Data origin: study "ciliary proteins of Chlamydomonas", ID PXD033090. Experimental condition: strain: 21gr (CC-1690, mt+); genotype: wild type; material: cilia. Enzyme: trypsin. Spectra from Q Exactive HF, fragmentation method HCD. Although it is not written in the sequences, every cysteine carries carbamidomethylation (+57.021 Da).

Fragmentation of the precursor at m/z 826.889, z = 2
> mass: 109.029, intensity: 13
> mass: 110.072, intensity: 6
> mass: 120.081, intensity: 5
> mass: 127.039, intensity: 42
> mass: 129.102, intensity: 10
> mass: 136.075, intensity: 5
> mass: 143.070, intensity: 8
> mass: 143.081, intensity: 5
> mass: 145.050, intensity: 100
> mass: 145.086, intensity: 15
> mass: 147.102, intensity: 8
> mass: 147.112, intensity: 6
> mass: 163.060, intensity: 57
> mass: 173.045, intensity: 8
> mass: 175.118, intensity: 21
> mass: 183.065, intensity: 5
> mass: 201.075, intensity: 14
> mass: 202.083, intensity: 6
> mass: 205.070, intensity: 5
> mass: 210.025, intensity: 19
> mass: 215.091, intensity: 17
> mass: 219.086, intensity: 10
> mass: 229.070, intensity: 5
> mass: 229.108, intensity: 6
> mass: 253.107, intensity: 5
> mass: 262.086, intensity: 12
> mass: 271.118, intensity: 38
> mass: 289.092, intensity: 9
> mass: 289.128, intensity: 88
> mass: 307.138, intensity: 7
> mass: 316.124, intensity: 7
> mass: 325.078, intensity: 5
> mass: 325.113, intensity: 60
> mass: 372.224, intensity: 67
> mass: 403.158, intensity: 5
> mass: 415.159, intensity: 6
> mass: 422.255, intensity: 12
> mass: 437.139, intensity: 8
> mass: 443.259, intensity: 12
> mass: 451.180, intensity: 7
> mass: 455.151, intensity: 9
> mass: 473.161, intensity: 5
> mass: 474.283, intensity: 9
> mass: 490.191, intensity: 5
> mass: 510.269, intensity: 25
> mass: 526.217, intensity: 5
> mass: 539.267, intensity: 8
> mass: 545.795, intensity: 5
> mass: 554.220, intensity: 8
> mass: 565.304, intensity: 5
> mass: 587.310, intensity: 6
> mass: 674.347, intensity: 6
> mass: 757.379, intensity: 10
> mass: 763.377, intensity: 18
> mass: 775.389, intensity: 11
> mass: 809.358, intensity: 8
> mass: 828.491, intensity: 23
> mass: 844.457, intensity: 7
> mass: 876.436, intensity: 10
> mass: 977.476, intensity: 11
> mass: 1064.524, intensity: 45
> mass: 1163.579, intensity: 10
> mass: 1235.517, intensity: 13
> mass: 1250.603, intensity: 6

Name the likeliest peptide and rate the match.
SSGGNSVSTTTSGSAPGAK - 0.99

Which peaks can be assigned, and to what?
y1-18 = 129.10, y1 = 147.11, int. SGG = 202.08, int. SGGN = 316.12, y4 = 372.22, b5 = 403.16, y5 = 443.26, b6-17 = 473.16, b6 = 490.19, y7 = 587.31, y8 = 674.35, y9-18 = 757.38, y9 = 775.39, y10 = 876.44, y11 = 977.48, y12 = 1064.52, y13 = 1163.58, y14 = 1250.60

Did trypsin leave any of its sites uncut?
Missed cleavages: none.

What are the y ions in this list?
y1, y4, y5, y7, y8, y9, y10, y11, y12, y13 and y14.

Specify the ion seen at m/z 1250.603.
The identity of the m/z 1250.603 peak is y14: the last 14 residues (SVSTTTSGSAPGAK), charge 1+.

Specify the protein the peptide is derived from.
EF-hand domain-containing protein (CHLRE_01g036150v5, A0A2K3E723), residues 235 to 253.